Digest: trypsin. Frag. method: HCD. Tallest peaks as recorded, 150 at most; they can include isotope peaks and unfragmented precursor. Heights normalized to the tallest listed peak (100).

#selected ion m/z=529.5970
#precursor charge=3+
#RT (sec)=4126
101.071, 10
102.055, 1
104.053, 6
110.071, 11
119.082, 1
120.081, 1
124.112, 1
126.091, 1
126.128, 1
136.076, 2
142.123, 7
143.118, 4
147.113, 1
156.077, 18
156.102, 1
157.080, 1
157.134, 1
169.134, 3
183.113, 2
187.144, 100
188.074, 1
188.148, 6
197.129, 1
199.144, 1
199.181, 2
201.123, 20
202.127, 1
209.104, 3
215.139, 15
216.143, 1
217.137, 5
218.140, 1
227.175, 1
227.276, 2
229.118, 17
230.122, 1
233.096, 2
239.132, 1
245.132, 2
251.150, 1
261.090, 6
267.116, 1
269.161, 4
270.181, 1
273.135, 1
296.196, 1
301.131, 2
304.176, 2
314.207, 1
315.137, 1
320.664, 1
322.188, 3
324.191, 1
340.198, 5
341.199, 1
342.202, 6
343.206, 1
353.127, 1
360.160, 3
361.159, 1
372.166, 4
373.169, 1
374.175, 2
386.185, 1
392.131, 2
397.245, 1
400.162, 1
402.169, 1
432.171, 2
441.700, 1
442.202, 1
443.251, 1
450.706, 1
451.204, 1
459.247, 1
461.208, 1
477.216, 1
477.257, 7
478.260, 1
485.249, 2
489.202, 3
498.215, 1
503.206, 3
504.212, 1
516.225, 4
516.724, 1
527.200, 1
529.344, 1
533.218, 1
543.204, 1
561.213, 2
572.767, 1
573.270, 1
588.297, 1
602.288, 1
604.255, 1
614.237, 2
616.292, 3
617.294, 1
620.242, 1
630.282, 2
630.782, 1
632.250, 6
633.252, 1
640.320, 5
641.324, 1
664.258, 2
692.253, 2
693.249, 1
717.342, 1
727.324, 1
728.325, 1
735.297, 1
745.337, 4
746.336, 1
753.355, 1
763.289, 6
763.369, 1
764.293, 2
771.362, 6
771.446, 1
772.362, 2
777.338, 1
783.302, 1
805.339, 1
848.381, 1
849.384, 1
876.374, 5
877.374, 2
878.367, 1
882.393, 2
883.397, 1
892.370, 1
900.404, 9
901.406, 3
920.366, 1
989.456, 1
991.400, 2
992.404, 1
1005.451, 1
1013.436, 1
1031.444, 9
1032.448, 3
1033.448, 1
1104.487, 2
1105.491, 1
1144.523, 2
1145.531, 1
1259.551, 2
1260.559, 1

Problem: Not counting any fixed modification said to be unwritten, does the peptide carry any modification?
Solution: Negative.

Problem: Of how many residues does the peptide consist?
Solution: 13 residues in total.

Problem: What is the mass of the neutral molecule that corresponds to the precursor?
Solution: Computed: 1585.769 Da. Method: (m/z − 1.00728) × 3.

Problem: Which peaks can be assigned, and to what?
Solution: 156.077 y1+ +H, 269.161 y2+ +L, 340.198 y3+ +A, 477.257 y4+ +H, 239.132 y4++, 640.320 y5+ +Y, 320.664 y5++, 771.362 y6+ +M, 386.185 y6++, 900.404 y7+ +E, 450.706 y7++, 1031.444 y8+ +M, 516.225 y8++, 1144.523 y9+ +I, 572.767 y9++, 1259.551 y10+ +D, 630.282 y10++, 215.139 b2+ +TI, 443.251 b4+ +ID, 251.150 y2-H2O+, 322.188 y3-H2O+, 459.247 y4-H2O+, 882.393 y7-H2O+, 441.700 y7-H2O++, 1013.436 y8-H2O+, 197.129 b2-H2O+, 187.144 a2+, 199.181 int. II-CO, 201.123 int. ID-CO, 209.104 int. HA, 217.137 int. IM-CO, 227.175 int. II, 229.118 int. ID, 233.096 int. ME-CO, 245.132 int. IM, 261.090 int. ME, 273.135 int. YH-CO, 301.131 int. YH, 342.202 int. IID, 360.160 int. DIM, 372.166 int. YHA, 374.175 int. IME, 392.131 int. MEM, 432.171 int. MYH, 485.249 int. YHAL, 489.202 int. DIME, 503.206 int. MYHA, 561.213 int. EMYH, 102.055 imm E, 104.053 imm M, 110.071 imm H, 136.076 imm Y, 157.080 y1+ M+1, 188.148 a2+ M+1, 202.127 int. ID-CO M+1, 216.143 b2+ M+1, 218.140 int. IM-CO M+1, 230.122 int. ID M+1, 341.199 y3+ M+1, 343.206 int. IID M+1, 361.159 int. DIM M+1, 373.169 int. YHA M+1, 442.202 y7-H2O++ M+1, 451.204 y7++ M+1, 478.260 y4+ M+1, 504.212 int. MYHA M+1, 516.724 y8++ M+1, 573.270 y9++ M+1, 630.782 y10++ M+1, 641.324 y5+ M+1, 772.362 y6+ M+1, 883.397 y7-H2O+ M+1, 901.406 y7+ M+1, 1032.448 y8+ M+1, 1033.448 y8+ M+2, 1145.531 y9+ M+1, 1260.559 y10+ M+1

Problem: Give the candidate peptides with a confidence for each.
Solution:
1. TIIDIMEMYHALH (99%)

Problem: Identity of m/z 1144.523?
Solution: The identity of the m/z 1144.523 peak is y9+: the last 9 residues (IMEMYHALH), charge 1+.

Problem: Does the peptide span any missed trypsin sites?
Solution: None present.

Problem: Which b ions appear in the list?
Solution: b2 and b4.